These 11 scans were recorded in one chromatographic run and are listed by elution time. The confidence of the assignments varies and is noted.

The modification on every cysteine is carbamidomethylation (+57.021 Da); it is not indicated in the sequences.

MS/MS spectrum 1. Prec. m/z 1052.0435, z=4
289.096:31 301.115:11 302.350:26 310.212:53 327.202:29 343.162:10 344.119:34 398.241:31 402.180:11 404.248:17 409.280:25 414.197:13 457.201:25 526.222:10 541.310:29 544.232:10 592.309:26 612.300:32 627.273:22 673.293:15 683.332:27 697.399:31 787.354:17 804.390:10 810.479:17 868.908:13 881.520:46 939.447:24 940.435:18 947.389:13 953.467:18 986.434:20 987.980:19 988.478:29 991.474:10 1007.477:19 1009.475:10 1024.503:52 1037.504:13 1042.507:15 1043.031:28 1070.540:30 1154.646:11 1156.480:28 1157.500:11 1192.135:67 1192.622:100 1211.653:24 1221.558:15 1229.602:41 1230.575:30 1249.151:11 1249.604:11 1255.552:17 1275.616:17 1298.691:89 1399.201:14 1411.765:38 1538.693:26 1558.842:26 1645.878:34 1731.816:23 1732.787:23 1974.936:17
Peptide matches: {"LVNAPSDQQAPATIGGDALPLVVPDEYKIPDEVKQSSDPK via the M+3 peak": "toss-up"}
Fragment annotation: 301.115 [internal-GGDA] | 310.212 [internal-PLV] | 327.202 [b3] | 343.162 [internal-IGGD] | 398.241 [b4] | 409.280 [internal-PLVV] | 627.273 [internal-PSDQQA] | 939.447 [y16^2] | 953.467 [b9] | 987.980 [y17^2] | 988.478 [y17^2 iso1] | 1007.477 [b10-NH3] | 1024.503 [b10] | 1037.504 [y18^2] | 1192.135 [y21^2] | 1229.602 [y11] | 1275.616 [b13-H2O] | 1974.936 [y17]

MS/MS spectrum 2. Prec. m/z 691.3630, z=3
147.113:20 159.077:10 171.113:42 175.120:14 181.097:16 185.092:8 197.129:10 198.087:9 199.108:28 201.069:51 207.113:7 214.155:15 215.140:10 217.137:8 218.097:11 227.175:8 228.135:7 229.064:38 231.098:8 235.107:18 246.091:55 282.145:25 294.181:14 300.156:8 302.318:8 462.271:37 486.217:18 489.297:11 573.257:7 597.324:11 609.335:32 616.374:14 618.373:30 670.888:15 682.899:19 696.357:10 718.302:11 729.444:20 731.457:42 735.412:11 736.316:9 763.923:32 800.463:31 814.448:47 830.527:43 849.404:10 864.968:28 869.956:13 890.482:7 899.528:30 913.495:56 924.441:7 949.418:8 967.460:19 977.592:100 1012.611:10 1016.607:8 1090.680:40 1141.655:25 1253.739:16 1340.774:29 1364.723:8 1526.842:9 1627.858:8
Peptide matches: {"MNPTTGESYIFVLRPAFK via the M+1 peak": "near certain"}
Calculated monoisotopic mass: 2070.0608 Da
Matched intensity: 65%
Backbone bonds with an ion: 15 of 17
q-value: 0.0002
Fragment annotation: 147.113 [y1] | 159.077 [internal-TG] | 171.113 [internal-PT-CO] | 181.097 [internal-PT-H2O] | 199.108 [internal-PT] | 218.097 [a2] | 229.064 [b2-NH3] | 246.091 [b2] | 282.145 [internal-PTT-H2O] | 294.181 [y2] | 300.156 [internal-PTT] | 462.271 [y4] | 486.217 [internal-PTTGE] | 489.297 [y8^2] | 609.335 [y16^3] | 618.373 [y5] | 670.888 [y11^2] | 731.457 [y6] | 735.412 [y12^2] | 763.923 [y13^2] | 814.448 [y14^2] | 830.527 [y7] | 864.968 [y15^2] | 913.495 [y16^2] | 977.592 [y8] | 1090.680 [y9] | 1253.739 [y10] | 1340.774 [y11] | 1526.842 [y13]

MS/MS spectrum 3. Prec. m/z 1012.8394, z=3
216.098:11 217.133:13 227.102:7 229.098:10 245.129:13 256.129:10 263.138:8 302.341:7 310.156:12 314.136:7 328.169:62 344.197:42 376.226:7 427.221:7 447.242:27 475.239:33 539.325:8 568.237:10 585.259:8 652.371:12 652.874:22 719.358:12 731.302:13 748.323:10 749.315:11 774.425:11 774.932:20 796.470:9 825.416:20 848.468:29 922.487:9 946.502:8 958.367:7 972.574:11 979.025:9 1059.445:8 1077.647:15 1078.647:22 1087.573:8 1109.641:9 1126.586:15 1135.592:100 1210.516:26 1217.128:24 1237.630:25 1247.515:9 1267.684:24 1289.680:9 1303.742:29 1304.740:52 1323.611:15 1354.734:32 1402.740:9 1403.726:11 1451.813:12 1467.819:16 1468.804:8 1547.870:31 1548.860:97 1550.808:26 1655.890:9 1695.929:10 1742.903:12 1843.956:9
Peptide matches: {"ATTNNTYPSELTSGMISGTHTEIIELVR via the M+1 peak": "very likely"}
Calculated monoisotopic mass: 3034.4917 Da
Matched intensity: 28%
Backbone bonds with an ion: 11 of 27
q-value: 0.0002
Fragment annotation: 256.129 [b3-H2O] | 314.136 [internal-PSE] | 427.221 [internal-PSEL] | 585.259 [b6-H2O] | 748.323 [b7-H2O] | 749.315 [b7-NH3] | 922.487 [y17^2] | 972.574 [y8] | 979.025 [y18^2] | 1109.641 [y9] | 1126.586 [y21-H2O^2] | 1135.592 [y21^2] | 1217.128 [y22^2] | 1267.684 [y11] | 1354.734 [y12] | 1467.819 [y13] | 1655.890 [y15] | 1742.903 [y16] | 1843.956 [y17]

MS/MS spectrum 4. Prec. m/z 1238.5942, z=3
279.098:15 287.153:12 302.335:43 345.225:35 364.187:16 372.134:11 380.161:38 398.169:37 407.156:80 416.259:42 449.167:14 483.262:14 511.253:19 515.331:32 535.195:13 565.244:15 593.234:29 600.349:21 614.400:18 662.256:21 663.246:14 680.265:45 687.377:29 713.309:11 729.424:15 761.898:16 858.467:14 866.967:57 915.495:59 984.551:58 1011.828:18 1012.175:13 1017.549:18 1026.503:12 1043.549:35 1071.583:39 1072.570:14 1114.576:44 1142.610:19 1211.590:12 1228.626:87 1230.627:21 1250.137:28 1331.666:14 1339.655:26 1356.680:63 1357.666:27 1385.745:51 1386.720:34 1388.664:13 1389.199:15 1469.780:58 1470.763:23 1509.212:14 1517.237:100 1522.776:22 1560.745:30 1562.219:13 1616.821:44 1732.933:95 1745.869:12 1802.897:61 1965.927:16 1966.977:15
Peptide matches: {"YDQWSPCNYGFNFSTIPLHGVSASPSISPGASLR via the M+1 peak": "very likely"}
Calculated monoisotopic mass: 3711.7416 Da
Matched intensity: 43%
Backbone bonds with an ion: 15 of 33
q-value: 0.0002
Fragment annotation: 279.098 [b2] | 372.134 [internal-PCN] | 407.156 [b3] | 535.195 [internal-PCNY] | 593.234 [b4] | 600.349 [y6] | 662.256 [b5-H2O] | 663.246 [b5-NH3] | 680.265 [b5] | 687.377 [y7] | 761.898 [y16^2] | 858.467 [y18-NH3^2] | 866.967 [y18^2] | 984.551 [y10] | 1017.549 [y21^2] | 1071.583 [y11] | 1142.610 [y12] | 1250.137 [y25^2] | 1331.666 [y26^2] | 1385.745 [y15] | 1517.237 [y29^2] | 1522.776 [y16] | 1560.745 [y30^2] | 1732.933 [y18]

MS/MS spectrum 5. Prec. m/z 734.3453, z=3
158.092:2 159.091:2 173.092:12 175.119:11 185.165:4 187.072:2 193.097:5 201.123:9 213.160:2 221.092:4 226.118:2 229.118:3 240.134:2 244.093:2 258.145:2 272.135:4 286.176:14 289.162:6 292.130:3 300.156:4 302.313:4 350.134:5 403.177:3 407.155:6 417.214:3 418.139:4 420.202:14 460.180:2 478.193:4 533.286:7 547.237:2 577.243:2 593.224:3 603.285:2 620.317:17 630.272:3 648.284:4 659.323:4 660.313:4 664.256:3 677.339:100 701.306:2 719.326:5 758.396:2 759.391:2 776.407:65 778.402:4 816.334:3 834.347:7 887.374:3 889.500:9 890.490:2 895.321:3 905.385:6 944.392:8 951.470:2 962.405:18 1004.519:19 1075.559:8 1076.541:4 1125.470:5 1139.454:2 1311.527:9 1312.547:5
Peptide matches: {"TALMCAADAGYADIVGSLMNR via the M+1 peak": "near certain"}
Calculated monoisotopic mass: 2199.0122 Da
Matched intensity: 90%
Backbone bonds with an ion: 19 of 20
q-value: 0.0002
Fragment annotation: 158.092 [y1-NH3] | 173.092 [b2] | 175.119 [y1] | 185.165 [internal-IV-CO] | 187.072 [internal-AD] | 193.097 [internal-GY-CO] | 201.123 [internal-SL] | 213.160 [internal-IV] | 221.092 [internal-GY] | 229.118 [internal-DI] | 240.134 [internal-GSL-H2O] | 244.093 [internal-DAG] | 258.145 [internal-GSL] | 272.135 [y2-NH3] | 286.176 [b3] | 289.162 [y2] | 292.130 [internal-AGY] | 300.156 [internal-ADI] | 350.134 [internal-YAD] | 403.177 [y3-NH3] | 407.155 [internal-DAGY] | 417.214 [b4] | 418.139 [internal-CAAD] | 420.202 [y3] | 533.286 [y4] | 577.243 [b5] | 620.317 [y5] | 630.272 [b6-H2O] | 648.284 [b6] | 659.323 [y6-H2O] | 660.313 [y6-NH3] | 677.339 [y6] | 701.306 [b7-H2O] | 719.326 [b7] | 758.396 [y7-H2O] | 776.407 [y7] | 816.334 [b8-H2O] | 834.347 [b8] | 887.374 [b9-H2O] | 889.500 [y8] | 905.385 [b9] | 944.392 [b10-H2O] | 962.405 [b10] | 1004.519 [y9] | 1075.559 [y10] | 1125.470 [b11] | 1311.527 [b13]

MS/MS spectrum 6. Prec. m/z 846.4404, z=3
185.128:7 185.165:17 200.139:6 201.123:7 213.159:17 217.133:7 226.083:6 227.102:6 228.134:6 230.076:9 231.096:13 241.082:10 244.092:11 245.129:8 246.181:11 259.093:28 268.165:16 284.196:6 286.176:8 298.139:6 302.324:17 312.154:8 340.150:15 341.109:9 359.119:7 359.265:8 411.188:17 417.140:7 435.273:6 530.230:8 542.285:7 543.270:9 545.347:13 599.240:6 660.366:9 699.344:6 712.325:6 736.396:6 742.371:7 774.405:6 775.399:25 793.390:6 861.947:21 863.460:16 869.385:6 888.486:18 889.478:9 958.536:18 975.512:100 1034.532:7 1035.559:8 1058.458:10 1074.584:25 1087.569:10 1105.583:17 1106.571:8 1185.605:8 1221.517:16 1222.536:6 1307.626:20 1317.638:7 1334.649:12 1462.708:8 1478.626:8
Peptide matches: {"EEVALLHAIENDQVSIDDWLVK via the M+1 peak": "near certain"}
Calculated monoisotopic mass: 2535.2857 Da
Matched intensity: 68%
Backbone bonds with an ion: 13 of 21
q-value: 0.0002
Protein: Kinesin-like protein (QR46_1315, A0A132NX47)
Fragment annotation: 185.128 [internal-AL] | 185.165 [internal-LV-CO] | 200.139 [internal-QV-CO] | 201.123 [internal-SI] | 213.159 [internal-LV] | 226.083 [internal-EN-H2O] | 228.134 [internal-QV] | 230.076 [internal-ND] | 231.096 [a2] | 241.082 [b2-H2O] | 244.092 [internal-EN] | 246.181 [y2] | 259.093 [b2] | 284.196 [internal-VAL] | 340.150 [b3-H2O] | 341.109 [internal-END-H2O] | 359.119 [internal-END] | 359.265 [y3] | 411.188 [b4-H2O] | 417.140 [internal-DDW] | 435.273 [internal-ALLH] | 542.285 [b5] | 545.347 [y4] | 660.366 [y5] | 774.405 [b7-H2O] | 775.399 [y6] | 863.460 [b8] | 888.486 [y7] | 958.536 [b9-H2O] | 975.512 [y8] | 1074.584 [y9] | 1087.569 [b10-H2O] | 1105.583 [b10] | 1185.605 [y10-NH3] | 1317.638 [b12-NH3] | 1334.649 [b12] | 1462.708 [b13]

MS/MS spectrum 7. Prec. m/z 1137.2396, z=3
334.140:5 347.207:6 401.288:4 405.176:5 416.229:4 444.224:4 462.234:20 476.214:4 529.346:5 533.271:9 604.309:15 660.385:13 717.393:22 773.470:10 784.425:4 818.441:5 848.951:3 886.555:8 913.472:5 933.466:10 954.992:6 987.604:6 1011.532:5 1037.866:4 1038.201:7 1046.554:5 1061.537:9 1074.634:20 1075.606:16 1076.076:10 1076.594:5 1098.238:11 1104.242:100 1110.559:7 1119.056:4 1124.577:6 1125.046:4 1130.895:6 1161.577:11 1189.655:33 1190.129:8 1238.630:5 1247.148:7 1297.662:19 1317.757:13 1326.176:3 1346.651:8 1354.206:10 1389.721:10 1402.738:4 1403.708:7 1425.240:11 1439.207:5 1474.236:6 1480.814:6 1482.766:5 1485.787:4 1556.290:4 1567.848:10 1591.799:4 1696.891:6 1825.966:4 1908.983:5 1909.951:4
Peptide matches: {"GGDFLLSEDDLPQGIVSGEDLLQLIWSM(+15.99)AKF": "toss-up"}
Fragment annotation: 347.207 [y3-H2O] | 1011.532 [y8] | 1076.076 [y19^2] | 1124.577 [y20^2] | 1238.630 [y22^2] | 1480.814 [y12] | 1591.799 [y13-H2O]

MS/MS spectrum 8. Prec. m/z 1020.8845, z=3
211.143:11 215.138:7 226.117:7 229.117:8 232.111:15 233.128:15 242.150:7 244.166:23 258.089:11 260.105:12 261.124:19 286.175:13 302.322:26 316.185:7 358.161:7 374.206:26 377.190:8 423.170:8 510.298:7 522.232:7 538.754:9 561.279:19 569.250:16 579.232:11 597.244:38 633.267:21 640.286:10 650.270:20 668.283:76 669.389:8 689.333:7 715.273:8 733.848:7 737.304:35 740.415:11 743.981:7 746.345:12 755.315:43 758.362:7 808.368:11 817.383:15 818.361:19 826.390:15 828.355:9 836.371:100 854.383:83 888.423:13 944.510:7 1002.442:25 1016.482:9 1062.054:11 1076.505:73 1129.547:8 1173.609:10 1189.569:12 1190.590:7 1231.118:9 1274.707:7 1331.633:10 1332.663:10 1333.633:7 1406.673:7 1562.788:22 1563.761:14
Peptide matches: {"TALIQAAAFGQTPILPYLIPSEAGICTNK via the M+2 peak": "very likely"}
Calculated monoisotopic mass: 3057.6209 Da
Matched intensity: 18%
Backbone bonds with an ion: 10 of 28
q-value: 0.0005
Fragment annotation: 286.175 [b3] | 510.298 [b5-NH3] | 522.232 [y4] | 538.754 [y10^2] | 669.389 [b7] | 740.415 [b8] | 746.345 [y7-NH3] | 944.510 [b10] | 1076.505 [y10] | 1173.609 [b12] | 1189.569 [y11] | 1231.118 [y23^2] | 1562.788 [y14]

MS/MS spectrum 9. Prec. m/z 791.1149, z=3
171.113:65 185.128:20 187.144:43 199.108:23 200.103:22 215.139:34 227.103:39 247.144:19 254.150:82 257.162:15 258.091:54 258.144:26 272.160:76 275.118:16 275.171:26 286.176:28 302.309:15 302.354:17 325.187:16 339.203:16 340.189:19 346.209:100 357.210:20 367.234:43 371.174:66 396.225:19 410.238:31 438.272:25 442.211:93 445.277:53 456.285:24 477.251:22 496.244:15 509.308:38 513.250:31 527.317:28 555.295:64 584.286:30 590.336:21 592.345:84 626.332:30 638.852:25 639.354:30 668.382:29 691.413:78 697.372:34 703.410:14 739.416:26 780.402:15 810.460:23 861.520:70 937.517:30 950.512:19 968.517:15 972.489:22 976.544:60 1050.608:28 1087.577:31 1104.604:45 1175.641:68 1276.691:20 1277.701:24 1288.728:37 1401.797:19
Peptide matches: {"AVTIAAPCLAILAQDGIVFVAQK via the M+2 peak": "near certain"}
Calculated monoisotopic mass: 2368.3188 Da
Matched intensity: 71%
Backbone bonds with an ion: 15 of 22
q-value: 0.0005
Protein: 20S proteasome alpha subunit 3/26S proteasome subunit alpha 7 (QR46_3182, A0A132NS56)
Fragment annotation: 171.113 [b2] | 185.128 [internal-IA] | 187.144 [internal-TI-CO] | 200.103 [internal-AQ] | 215.139 [internal-TI] | 247.144 [internal-VF] | 254.150 [b3-H2O] | 257.162 [y2-H2O] | 258.091 [internal-PC] | 258.144 [y2-NH3] | 272.160 [b3] | 275.171 [y2] | 286.176 [internal-TIA] | 346.209 [y3] | 357.210 [internal-TIAA] | 367.234 [b4-H2O] | 371.174 [internal-PCL] | 438.272 [b5-H2O] | 442.211 [internal-APCL] | 445.277 [y4] | 456.285 [b5] | 509.308 [b6-H2O] | 527.317 [b6] | 555.295 [internal-PCLAI] | 592.345 [y5] | 668.382 [internal-PCLAIL] | 691.413 [y6] | 861.520 [y8] | 950.512 [b10-H2O] | 968.517 [b10] | 976.544 [y9] | 1087.577 [y10-NH3] | 1104.604 [y10] | 1175.641 [y11] | 1288.728 [y12] | 1401.797 [y13]

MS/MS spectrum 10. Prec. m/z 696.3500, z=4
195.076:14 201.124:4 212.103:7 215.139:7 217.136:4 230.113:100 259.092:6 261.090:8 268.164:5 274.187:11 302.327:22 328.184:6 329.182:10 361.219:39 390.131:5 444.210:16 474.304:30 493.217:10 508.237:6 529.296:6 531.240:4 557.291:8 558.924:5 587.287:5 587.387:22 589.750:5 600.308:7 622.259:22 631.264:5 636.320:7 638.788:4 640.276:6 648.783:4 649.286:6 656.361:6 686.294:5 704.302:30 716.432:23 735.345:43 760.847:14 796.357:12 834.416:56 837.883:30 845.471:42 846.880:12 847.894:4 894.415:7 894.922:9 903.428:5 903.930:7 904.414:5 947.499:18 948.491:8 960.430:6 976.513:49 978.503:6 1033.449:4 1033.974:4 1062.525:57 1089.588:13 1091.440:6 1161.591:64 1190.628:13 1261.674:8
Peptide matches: {"RKDAEMDNMSTQIATIMEEILSVR via the M+1 peak": "very likely"}
Calculated monoisotopic mass: 2780.3507 Da
Matched intensity: 57%
Backbone bonds with an ion: 16 of 23
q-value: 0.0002
Fragment annotation: 201.124 [internal-LS] | 212.103 [internal-TQ-H2O] | 215.139 [internal-TI] | 230.113 [internal-TQ] | 259.092 [internal-EE] | 261.090 [internal-EM] | 274.187 [y2] | 361.219 [y3] | 390.131 [internal-MEE] | 444.210 [internal-KDAE] | 474.304 [y4] | 531.240 [b14^3] | 587.387 [y5] | 589.750 [b10^2] | 600.308 [b5] | 631.264 [b11-H2O^2] | 640.276 [b11^2] | 704.302 [b12^2] | 716.432 [y6] | 760.847 [b13^2] | 796.357 [b14^2] | 837.883 [b15-H2O^2] | 845.471 [y7] | 846.880 [b15^2] | 894.415 [b16-H2O^2] | 894.922 [b16-NH3^2] | 903.428 [b16^2] | 903.930 [b16^2 iso1] | 960.430 [b8] | 976.513 [y8] | 1089.588 [y9] | 1091.440 [b9] | 1190.628 [y10] | 1261.674 [y11]

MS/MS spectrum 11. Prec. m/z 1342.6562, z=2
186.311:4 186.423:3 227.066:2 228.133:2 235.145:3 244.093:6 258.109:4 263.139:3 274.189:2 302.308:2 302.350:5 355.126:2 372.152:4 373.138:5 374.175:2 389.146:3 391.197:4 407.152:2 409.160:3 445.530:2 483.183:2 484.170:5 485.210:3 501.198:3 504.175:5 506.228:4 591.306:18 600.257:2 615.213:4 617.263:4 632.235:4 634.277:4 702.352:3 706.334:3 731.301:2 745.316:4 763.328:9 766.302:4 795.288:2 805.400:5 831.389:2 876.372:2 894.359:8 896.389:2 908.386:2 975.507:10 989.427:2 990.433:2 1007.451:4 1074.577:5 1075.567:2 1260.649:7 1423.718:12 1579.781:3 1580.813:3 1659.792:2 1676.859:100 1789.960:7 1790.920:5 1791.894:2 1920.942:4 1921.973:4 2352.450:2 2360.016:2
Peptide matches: {"YVQDQEMIPGVYWVGIVDWMVR via the M+1 peak": "near certain"}
Calculated monoisotopic mass: 2682.2975 Da
Matched intensity: 73%
Backbone bonds with an ion: 15 of 21
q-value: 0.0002
Fragment annotation: 228.133 [internal-VQ] | 235.145 [a2] | 244.093 [internal-QD] | 258.109 [internal-QE] | 263.139 [b2] | 274.189 [y2] | 355.126 [internal-DQE-H2O] | 372.152 [internal-QDQ] | 373.138 [internal-DQE] | 374.175 [b3-NH3] | 389.146 [internal-QEM] | 391.197 [b3] | 504.175 [internal-DQEM] | 506.228 [b4] | 591.306 [y4] | 617.263 [b5-NH3] | 634.277 [b5] | 706.334 [y5] | 745.316 [b6-H2O] | 763.328 [b6] | 805.400 [y6] | 894.359 [b7] | 975.507 [y8] | 989.427 [b8-H2O] | 990.433 [b8-NH3] | 1007.451 [b8] | 1074.577 [y9] | 1260.649 [y10] | 1423.718 [y11] | 1676.859 [y14] | 1789.960 [y15]

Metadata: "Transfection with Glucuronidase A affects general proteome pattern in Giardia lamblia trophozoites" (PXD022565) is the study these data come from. Species: Giardia duodenalis assemblage B. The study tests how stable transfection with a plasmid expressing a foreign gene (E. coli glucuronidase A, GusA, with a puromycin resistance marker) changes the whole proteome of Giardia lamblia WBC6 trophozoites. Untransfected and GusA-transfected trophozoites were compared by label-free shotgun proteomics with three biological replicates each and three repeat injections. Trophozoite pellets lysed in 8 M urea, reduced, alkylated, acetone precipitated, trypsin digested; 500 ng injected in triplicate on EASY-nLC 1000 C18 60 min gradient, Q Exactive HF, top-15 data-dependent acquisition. Digested with trypsin. Run on Q Exactive HF, fragmented with HCD.